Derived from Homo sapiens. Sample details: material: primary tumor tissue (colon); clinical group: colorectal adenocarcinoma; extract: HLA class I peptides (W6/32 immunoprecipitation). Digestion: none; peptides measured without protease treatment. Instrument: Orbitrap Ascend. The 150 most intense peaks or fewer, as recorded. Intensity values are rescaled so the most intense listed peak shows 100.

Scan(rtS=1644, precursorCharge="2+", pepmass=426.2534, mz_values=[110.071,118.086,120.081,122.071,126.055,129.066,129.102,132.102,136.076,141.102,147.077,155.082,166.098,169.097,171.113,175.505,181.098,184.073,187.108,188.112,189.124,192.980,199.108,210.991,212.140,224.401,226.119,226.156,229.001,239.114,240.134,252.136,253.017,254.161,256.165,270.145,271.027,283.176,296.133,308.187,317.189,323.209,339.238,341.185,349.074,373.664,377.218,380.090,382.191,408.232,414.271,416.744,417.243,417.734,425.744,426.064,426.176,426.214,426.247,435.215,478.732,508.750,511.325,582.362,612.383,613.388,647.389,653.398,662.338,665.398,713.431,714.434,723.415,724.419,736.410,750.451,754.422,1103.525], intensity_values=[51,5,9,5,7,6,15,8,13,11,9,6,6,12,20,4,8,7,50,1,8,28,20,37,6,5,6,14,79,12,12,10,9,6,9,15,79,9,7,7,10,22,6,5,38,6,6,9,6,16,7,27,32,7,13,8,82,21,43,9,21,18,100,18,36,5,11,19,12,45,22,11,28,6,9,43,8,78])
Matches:
- TPAAPPKAV (0.99)
Modified residues: none | Monoisotopic mass: 850.4913 Da | Intensity explained: 24% | Cleavages seen: 7 of 8 | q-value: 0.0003 | Order not shown by the fragments: P6-K7
What each peak is:
511.325 y5
750.451 y8
417.243 precursor-H2O 2+
323.209 PPK internal
199.108 b2
171.113 a2
653.398 y7
582.362 y6
270.145 b3
240.134 PAA internal
252.136 b3-H2O
256.165 y5 2+
189.124 y2
181.098 b2-H2O
414.271 y4
118.086 y1
341.185 b4